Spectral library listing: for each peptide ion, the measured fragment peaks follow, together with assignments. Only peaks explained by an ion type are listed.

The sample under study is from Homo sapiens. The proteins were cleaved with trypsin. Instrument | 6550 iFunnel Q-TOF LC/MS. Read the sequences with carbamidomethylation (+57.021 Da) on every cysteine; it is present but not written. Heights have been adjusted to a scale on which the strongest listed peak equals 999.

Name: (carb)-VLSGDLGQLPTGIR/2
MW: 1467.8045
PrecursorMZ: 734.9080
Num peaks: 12
112.085 271 Imm-R-NH3
115.086 452 a(1)
143.080 770 b(1)
256.166 577 b(2)
373.168 335 int. LSGD
515.242 589 b(5)
543.321 999 y(5)
656.404 522 y(6)
725.901 332 parent-H2O^2
841.487 640 y(8)
954.561 406 y(9)
1126.615 325 y(11)
Assignment confidence: 90%